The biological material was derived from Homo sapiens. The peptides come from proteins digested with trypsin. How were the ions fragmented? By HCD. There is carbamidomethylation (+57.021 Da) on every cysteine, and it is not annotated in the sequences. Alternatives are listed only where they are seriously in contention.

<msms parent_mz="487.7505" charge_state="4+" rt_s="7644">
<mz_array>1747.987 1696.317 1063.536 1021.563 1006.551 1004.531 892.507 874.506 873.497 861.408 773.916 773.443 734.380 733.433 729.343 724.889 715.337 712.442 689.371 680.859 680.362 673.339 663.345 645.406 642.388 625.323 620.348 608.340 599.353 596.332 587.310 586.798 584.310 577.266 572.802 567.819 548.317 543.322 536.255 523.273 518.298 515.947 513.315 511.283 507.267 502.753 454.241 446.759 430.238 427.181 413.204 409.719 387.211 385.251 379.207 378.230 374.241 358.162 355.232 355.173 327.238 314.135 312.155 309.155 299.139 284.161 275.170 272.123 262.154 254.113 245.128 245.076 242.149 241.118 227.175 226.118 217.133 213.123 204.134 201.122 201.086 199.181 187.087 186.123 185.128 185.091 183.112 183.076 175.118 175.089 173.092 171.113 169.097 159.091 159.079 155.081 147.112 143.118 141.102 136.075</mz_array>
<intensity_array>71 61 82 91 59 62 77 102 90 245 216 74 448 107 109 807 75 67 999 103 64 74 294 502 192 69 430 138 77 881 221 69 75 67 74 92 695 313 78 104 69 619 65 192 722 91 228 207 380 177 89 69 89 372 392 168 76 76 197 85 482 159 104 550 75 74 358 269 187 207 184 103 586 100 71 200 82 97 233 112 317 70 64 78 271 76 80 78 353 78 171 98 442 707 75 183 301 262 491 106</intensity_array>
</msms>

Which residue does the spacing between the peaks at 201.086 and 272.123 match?
Difference 71.037, in line with alanine (A) (residue mass 71.037).

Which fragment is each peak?
| m/z | ion |
|---|---|
| 147.11 | y1 +K |
| 204.13 | y2 +G |
| 275.17 | y3 +A |
| 374.24 | y4 +V |
| 892.51 | y8 |
| 446.76 | y8²⁺ |
| 511.28 | y9²⁺ +E |
| 567.82 | y10²⁺ +L |
| 596.33 | y11²⁺ +G |
| 689.37 | y12²⁺ +W |
| 724.89 | y13²⁺ +A |
| 515.95 | y14³⁺ +P |
| 201.09 | b2 +EA |
| 272.12 | b3 +A |
| 186.12 | y2-H2O |
| 1004.53 | y9-NH3 |
| 680.36 | y12-H2O²⁺ |
| 680.86 | y12-NH3²⁺ |
| 183.08 | b2-H2O |
| 254.11 | b3-H2O |
| 173.09 | a2 |
| 355.17 | internal-PAW |
| 159.09 | Imm-W |

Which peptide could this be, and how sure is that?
{"EAAMPAWGLEQRPHVAGK": 0.99}

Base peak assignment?
The peak at m/z 689.371 is assigned to y12²⁺, which represents the last 12 residues (WGLEQRPHVAGK), charge 2+.

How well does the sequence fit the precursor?
The mass error is -2.9 ppm, as the calculated m/z is 487.7519.

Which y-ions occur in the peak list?
y1, y2, y3, y4, y8, y9, y10, y11, y12, y13 and y14.

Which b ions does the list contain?
b2 and b3.